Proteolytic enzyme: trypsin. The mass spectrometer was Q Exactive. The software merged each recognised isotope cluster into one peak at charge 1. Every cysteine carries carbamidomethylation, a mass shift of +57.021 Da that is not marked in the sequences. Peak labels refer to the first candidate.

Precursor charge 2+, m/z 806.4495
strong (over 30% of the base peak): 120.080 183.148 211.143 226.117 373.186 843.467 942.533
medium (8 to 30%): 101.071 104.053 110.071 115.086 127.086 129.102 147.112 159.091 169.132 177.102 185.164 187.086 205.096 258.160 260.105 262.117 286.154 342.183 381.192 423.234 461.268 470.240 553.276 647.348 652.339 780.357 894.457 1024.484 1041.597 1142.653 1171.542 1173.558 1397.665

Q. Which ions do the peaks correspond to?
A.
101.071	immonium Q
104.053	immonium M
129.102	y1-H2O
147.112	y1
159.091	immonium W
183.148	a2
211.143	b2
258.160	int VW-CO
260.105	int MQ
286.154	int VW
342.183	b3
373.186	int LMQ
461.268	y5
470.240	b4
553.276	b5-H2O
647.348	y6
652.339	b6-H2O
843.467	y8
942.533	y9
1041.597	y10
1142.653	y11

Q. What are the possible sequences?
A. PLMQTVVPVWGSAVK 99%

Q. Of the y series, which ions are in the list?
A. y1, y5, y6, y8, y9, y10 and y11.